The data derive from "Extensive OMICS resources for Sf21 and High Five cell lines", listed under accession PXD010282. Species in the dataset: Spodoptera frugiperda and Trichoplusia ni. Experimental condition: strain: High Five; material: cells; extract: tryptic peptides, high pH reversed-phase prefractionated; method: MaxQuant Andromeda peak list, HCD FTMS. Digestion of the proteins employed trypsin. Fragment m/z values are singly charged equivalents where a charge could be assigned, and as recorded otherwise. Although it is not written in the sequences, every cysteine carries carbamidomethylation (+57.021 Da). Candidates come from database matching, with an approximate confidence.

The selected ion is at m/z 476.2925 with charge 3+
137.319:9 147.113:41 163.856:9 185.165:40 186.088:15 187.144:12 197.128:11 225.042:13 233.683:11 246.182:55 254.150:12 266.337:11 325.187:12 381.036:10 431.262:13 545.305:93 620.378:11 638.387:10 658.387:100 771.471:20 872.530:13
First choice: VLGLTATLLNANVK
Match probability: 0.99
Calculated monoisotopic mass: 1425.8555 Da
Mass error: +0.1 ppm
Share of listed intensity explained: 77%
Bond coverage: 7 of 13
Observed mass: 1425.856 Da
Order not fixed by the main ion series: V1-A6, A11-N12
Matched peaks:
y6: 658.387
y5: 545.305
y2: 246.182
y1: 147.113
a2: 185.165
y7: 771.471
NA internal: 186.088
y4: 431.262
y8: 872.530
b7-H2O: 638.387